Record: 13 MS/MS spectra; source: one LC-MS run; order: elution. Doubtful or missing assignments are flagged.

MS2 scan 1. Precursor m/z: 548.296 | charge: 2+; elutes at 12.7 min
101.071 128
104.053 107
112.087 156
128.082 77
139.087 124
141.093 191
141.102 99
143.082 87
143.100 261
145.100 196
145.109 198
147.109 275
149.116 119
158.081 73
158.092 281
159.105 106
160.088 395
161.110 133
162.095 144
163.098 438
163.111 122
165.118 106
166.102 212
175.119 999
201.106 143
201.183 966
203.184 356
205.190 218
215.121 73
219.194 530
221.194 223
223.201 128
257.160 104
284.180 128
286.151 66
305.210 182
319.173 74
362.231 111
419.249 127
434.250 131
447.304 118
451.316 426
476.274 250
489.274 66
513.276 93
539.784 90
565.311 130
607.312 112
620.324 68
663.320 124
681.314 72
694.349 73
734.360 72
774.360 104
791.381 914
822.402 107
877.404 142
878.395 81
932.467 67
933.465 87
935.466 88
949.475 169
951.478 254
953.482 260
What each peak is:
* 101.071 = Imm-Q
* 104.053 = Imm-M
* 112.087 = Imm-R-NH3
* 158.092 = y1-NH3
* 175.119 = y1
* 257.160 = y2-NH3
* 305.210 = whole tag
* 362.231 = b1
* 476.274 = b2
* 489.274 = y4
* 539.784 = prec-NH3^2
* 607.312 = b3
* 620.324 = y5
* 694.349 = b4
* 734.360 = y6
* 822.402 = b5
Sequences that fit: {"(itraq8)-GNMSQVR": "85%"}
Explained intensity: 23%; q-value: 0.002; Precursor neutral mass: 1094.577 Da; Residues the ladder does not order: none

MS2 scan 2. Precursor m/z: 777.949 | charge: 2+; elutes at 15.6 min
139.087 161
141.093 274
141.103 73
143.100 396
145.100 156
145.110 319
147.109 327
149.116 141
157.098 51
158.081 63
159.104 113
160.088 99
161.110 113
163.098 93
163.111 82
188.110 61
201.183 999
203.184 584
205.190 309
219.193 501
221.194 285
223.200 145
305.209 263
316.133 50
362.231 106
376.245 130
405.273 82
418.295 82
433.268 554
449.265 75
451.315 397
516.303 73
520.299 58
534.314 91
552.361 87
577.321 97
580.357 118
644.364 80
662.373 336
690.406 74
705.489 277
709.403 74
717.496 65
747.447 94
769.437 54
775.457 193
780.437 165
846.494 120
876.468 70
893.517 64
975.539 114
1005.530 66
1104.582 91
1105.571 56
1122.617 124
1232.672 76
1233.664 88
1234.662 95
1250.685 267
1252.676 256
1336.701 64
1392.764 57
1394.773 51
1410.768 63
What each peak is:
* 305.209 = whole tag
* 405.273 = a1
* 433.268 = b1
* 451.315 = y1
* 516.303 = b2-H2O
* 534.314 = b2
* 580.357 = y2
* 644.364 = b3-H2O
* 662.373 = b3
* 709.403 = y3
* 769.437 = prec-NH3^2
* 775.457 = b4
* 780.437 = y4
* 846.494 = b5
* 893.517 = y5
* 975.539 = b6
* 1104.582 = b7
* 1122.617 = y7
Sequences that fit: {"(itraq8)-QTQIAEEK(itraq8)": "95%"}
Explained intensity: 28%; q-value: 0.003; Precursor neutral mass: 1553.883 Da; Residues the ladder does not order: none

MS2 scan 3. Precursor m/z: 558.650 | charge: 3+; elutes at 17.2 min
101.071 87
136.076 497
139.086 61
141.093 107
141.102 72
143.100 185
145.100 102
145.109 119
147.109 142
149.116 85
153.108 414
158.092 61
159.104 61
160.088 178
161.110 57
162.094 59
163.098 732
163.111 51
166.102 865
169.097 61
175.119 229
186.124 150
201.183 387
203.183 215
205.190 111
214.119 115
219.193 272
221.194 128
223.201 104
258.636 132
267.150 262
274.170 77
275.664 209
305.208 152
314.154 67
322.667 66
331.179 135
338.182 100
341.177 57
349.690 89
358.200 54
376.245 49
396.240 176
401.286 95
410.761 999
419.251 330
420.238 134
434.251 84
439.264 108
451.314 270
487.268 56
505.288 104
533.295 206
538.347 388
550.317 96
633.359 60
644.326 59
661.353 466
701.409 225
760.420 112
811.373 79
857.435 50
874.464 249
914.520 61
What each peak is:
* 101.071 = Imm-Q
* 136.076 = Imm-Y
* 419.251 = b1
* 451.314 = y1
* 533.295 = b2
* 538.347 = y2
* 633.359 = a3
* 644.326 = b3-NH3
* 661.353 = b3
* 701.409 = y3
* 760.420 = b4
* 857.435 = b5-NH3
* 874.464 = b5
* 914.520 = y5
Sequences that fit: {"(itraq8)-NNQVNVYSK(itraq8)": "99%"}
Explained intensity: 26%; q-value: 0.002; Precursor neutral mass: 1672.928 Da; Residues the ladder does not order: none

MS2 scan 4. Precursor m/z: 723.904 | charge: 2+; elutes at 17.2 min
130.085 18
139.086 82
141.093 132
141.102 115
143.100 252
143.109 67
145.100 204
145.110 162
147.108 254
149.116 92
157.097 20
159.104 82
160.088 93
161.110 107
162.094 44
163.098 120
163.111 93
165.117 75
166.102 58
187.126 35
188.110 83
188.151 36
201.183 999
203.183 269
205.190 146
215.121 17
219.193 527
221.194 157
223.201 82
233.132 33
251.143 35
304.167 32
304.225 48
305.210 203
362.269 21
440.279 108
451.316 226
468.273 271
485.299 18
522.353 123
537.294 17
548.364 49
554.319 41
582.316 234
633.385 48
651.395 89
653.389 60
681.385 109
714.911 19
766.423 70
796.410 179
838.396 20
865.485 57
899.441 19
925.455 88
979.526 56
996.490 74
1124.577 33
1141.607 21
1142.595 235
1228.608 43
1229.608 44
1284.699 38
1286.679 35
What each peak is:
* 305.210 = whole tag
* 440.279 = a1
* 451.316 = y1
* 468.273 = b1
* 522.353 = y2
* 554.319 = a2
* 582.316 = b2
* 633.385 = y3-H2O
* 651.395 = y3
* 653.389 = a3
* 681.385 = b3
* 766.423 = y4
* 796.410 = b4
* 865.485 = y5
* 925.455 = b5
* 979.526 = y6
* 996.490 = b6
Sequences that fit: {"(itraq8)-YNVDEAK(itraq8)": "95%"}
Explained intensity: 28%; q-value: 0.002; Precursor neutral mass: 1445.793 Da; Residues the ladder does not order: none

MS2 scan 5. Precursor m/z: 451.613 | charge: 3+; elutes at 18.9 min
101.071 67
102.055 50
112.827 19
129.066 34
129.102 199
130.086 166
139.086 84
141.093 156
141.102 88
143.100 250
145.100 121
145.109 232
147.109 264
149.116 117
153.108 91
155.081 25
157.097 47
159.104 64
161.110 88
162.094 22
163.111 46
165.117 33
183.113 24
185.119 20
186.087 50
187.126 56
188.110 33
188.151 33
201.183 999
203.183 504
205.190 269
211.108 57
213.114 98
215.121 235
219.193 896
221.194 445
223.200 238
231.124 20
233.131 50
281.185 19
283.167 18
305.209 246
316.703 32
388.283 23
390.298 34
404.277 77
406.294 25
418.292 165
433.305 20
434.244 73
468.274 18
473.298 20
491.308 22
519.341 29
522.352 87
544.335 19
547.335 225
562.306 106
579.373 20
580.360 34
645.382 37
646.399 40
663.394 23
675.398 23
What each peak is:
* 101.071 = Imm-Q
* 102.055 = Imm-E
* 305.209 = whole tag
* 390.298 = a1
* 418.292 = b1
* 433.305 = y1-H2O
* 468.274 = y6^2
* 519.341 = a2
* 522.352 = y2
* 547.335 = b2
* 646.399 = b3
Sequences that fit: {"(itraq8)-LEVGQAK(itraq8)": "30%"}
Precursor neutral mass: 1351.817 Da

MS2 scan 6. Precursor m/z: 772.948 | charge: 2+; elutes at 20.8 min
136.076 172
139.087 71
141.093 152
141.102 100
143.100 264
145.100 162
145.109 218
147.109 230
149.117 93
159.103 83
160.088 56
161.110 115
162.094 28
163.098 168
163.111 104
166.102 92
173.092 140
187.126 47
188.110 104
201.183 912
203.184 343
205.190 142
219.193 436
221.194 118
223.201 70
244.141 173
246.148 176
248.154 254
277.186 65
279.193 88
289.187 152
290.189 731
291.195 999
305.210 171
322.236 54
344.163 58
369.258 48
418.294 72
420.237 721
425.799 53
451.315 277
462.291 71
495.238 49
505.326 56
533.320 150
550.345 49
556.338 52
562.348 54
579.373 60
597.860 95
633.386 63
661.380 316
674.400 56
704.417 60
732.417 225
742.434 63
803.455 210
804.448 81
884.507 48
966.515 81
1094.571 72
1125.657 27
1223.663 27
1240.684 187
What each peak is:
* 136.076 = Imm-Y
* 305.210 = whole tag
* 420.237 = b1
* 451.315 = y1
* 505.326 = a2
* 533.320 = b2
* 562.348 = y2-NH3
* 579.373 = y2
* 633.386 = a3
* 661.380 = b3
* 704.417 = a4
* 732.417 = b4
* 742.434 = y3
* 803.455 = b5
* 884.507 = y5
* 966.515 = b6
* 1094.571 = b7
* 1125.657 = y7
Sequences that fit: {"(itraq8)-DLQAAYQK(itraq8)": "95%"}
Explained intensity: 27%; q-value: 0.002; Precursor neutral mass: 1543.881 Da; Residues the ladder does not order: none

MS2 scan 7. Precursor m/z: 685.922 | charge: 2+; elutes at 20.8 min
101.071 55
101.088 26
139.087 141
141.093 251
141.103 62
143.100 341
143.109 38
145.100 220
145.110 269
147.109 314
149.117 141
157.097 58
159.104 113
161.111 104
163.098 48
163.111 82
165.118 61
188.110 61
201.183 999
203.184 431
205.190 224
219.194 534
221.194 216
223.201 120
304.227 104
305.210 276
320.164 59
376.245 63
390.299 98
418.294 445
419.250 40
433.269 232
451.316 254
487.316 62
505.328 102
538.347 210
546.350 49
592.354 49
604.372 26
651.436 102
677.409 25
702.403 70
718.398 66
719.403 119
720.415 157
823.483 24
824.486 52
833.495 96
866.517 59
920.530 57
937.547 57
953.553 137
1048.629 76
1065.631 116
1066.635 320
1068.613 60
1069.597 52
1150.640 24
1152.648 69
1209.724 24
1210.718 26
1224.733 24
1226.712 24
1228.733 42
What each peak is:
* 101.071 = Imm-Q
* 305.210 = whole tag
* 390.299 = a1
* 418.294 = b1
* 451.316 = y1
* 487.316 = b2-H2O
* 505.328 = b2
* 538.347 = y2
* 592.354 = b3
* 651.436 = y3
* 677.409 = prec-NH3^2
* 702.403 = b4-H2O
* 720.415 = b4
* 833.495 = b5
* 866.517 = y5
* 920.530 = b6
* 953.553 = y6
Sequences that fit: {"(itraq8)-LSSQLSK(itraq8)": "85%"}
Explained intensity: 25%; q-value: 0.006; Precursor neutral mass: 1369.829 Da; Residues the ladder does not order: none

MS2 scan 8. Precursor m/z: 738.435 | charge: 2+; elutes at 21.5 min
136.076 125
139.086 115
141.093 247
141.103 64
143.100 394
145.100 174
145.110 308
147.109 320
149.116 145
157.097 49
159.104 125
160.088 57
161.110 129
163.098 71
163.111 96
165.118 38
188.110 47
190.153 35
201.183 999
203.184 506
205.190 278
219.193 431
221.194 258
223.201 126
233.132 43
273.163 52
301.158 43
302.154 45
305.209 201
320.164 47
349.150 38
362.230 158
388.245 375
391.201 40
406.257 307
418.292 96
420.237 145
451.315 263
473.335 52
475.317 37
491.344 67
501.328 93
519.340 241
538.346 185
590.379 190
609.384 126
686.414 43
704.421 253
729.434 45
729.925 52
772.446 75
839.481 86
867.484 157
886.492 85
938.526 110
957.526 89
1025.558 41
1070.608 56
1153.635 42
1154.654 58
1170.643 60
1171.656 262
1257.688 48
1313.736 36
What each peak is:
* 136.076 = Imm-Y
* 305.209 = whole tag
* 349.150 = ANY internal
* 406.257 = b1
* 451.315 = y1
* 491.344 = a2
* 501.328 = b2-H2O
* 519.340 = b2
* 538.346 = y2
* 590.379 = b3
* 609.384 = y3
* 686.414 = b4-H2O
* 704.421 = b4
* 729.434 = prec-H2O^2
* 729.925 = prec-NH3^2
* 772.446 = y4
* 867.484 = b5
* 886.492 = y5
* 938.526 = b6
* 957.526 = y6
* 1025.558 = b7
* 1070.608 = y7
Sequences that fit: {"(itraq8)-TLANYASK(itraq8)": "98%"}
Explained intensity: 30%; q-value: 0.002; Precursor neutral mass: 1474.855 Da; Residues the ladder does not order: none

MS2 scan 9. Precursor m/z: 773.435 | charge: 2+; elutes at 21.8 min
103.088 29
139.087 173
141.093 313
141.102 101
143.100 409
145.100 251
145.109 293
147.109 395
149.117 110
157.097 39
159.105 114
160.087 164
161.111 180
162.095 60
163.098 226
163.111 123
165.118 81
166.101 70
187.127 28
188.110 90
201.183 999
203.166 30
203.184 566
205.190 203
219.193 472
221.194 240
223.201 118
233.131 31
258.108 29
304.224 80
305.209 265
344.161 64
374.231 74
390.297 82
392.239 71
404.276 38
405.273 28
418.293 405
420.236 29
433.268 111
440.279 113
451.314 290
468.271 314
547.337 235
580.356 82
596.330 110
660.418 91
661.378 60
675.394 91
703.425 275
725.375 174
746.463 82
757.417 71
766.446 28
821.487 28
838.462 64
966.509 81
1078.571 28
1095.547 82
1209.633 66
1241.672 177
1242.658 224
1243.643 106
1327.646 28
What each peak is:
* 305.209 = whole tag
* 440.279 = a1
* 451.314 = y1
* 468.271 = b1
* 580.356 = y2
* 596.330 = b2
* 725.375 = b3
* 821.487 = y4
* 838.462 = b4
* 966.509 = b5
* 1095.547 = b6
Sequences that fit: {"(itraq8)-YQELQEK(itraq8)": "80%"}
Precursor neutral mass: 1544.855 Da

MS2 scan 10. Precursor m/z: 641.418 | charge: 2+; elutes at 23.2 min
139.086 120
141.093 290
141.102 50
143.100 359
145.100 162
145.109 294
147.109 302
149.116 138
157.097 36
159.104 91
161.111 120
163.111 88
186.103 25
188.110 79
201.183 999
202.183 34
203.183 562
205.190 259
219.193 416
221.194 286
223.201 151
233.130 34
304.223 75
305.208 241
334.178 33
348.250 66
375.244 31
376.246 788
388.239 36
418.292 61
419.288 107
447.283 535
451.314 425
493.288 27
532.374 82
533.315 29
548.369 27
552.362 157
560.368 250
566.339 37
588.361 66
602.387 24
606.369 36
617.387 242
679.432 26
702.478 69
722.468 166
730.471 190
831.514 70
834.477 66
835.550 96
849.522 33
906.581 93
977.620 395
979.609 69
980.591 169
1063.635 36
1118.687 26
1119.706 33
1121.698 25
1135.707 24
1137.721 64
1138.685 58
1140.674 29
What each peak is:
* 305.208 = whole tag
* 348.250 = a1
* 376.246 = b1
* 419.288 = a2
* 447.283 = b2
* 451.314 = y1
* 532.374 = a3
* 552.362 = y2
* 560.368 = b3
* 617.387 = b4
* 702.478 = a5
* 722.468 = y4
* 730.471 = b5
* 831.514 = b6
* 835.550 = y5
* 906.581 = y6
Sequences that fit: {"(itraq8)-AALGLTK(itraq8)": "80%"}
Precursor neutral mass: 1280.821 Da

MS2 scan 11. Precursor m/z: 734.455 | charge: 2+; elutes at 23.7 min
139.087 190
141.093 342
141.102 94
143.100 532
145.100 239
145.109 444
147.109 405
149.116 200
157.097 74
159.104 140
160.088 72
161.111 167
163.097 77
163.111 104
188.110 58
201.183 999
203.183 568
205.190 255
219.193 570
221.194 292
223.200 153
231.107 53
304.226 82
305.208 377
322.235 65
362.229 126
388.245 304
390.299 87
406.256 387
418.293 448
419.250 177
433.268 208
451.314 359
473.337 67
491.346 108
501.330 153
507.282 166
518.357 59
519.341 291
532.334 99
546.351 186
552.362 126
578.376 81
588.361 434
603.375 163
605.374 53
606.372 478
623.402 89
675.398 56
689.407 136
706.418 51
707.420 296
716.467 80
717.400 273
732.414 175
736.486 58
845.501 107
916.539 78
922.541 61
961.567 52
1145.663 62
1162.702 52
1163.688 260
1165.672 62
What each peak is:
* 305.208 = whole tag
* 390.299 = a1
* 418.293 = b1
* 433.268 = y5^2
* 451.314 = y1
* 518.357 = a2
* 546.351 = b2
* 552.362 = y2
* 603.375 = b3
* 606.372 = y3-NH3
* 623.402 = y3
* 732.414 = b4
* 736.486 = y4
* 845.501 = b5
* 916.539 = b6
* 922.541 = y6
Sequences that fit: {"(itraq8)-LQGELATK(itraq8)": "95%"}
Explained intensity: 23%; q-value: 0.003; Precursor neutral mass: 1466.895 Da; Residues the ladder does not order: none

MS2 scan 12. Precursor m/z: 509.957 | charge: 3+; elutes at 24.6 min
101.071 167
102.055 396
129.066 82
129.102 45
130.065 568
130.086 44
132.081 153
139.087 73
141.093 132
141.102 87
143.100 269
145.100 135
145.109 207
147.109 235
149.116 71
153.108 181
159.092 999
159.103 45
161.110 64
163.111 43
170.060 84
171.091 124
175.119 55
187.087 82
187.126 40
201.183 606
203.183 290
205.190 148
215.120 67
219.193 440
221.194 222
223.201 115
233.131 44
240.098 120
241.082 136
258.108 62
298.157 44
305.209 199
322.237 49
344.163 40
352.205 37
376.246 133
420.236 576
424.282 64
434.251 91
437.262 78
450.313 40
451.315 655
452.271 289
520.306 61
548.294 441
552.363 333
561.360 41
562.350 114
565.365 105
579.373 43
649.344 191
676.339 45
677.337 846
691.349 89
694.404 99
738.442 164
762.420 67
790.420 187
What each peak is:
* 101.071 = Imm-Q
* 102.055 = Imm-E
* 159.092 = Imm-W
* 305.209 = whole tag
* 420.236 = b1
* 451.315 = y1
* 548.294 = b2
* 552.363 = y2
* 649.344 = a3
* 677.337 = b3
* 738.442 = y3
* 762.420 = a4
* 790.420 = b4
Sequences that fit: {"(itraq8)-DQEIWTK(itraq8)": "90%"}
Explained intensity: 44%; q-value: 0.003; Precursor neutral mass: 1526.849 Da; Residues the ladder does not order: none

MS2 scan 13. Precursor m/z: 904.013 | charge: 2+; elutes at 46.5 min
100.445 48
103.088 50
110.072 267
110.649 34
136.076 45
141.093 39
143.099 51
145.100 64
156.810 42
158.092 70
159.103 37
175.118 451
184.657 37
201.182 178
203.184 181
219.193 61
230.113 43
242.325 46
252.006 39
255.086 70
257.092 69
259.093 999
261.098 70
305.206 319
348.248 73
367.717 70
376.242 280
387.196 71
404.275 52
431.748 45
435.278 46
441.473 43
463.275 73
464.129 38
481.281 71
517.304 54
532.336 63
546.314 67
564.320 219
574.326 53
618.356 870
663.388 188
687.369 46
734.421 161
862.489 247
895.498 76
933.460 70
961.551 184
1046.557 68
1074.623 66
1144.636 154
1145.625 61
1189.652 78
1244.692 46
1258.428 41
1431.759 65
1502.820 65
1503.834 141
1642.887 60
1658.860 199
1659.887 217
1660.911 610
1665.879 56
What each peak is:
* 158.092 = y1-NH3
* 175.118 = y1
* 305.206 = whole tag
* 348.248 = a1
* 376.242 = b1
* 387.196 = y3-NH3
* 435.278 = a2
* 463.275 = b2
* 517.304 = y4
* 546.314 = b3-H2O
* 564.320 = b3
* 618.356 = y5
* 663.388 = b4
* 734.421 = b5
* 862.489 = b6
* 895.498 = prec-NH3^2
* 961.551 = b7
* 1074.623 = b8
* 1144.636 = y10
* 1189.652 = b9
* 1431.759 = y13
Sequences that fit: {"(itraq8)-ASTVAQVIDTLTQR": "99%"}
Explained intensity: 45%; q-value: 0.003; Precursor neutral mass: 1806.011 Da; Residues the ladder does not order: L11-Q13

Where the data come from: The sample comes from Microcystis aeruginosa. Sample details: strain: FACHB-905; material: cells; medium: BG-11 with varied phosphorus; time: 7 days; mixed conditions: phosphorus 5.4 mg/L (2 replicates), 0.054 mg/L (3 replicates), 0 mg/L (3 replicates); fraction: SCX fraction 8. The proteins underwent trypsin digestion. Instrument and fragmentation method: Q Exactive HF, HCD.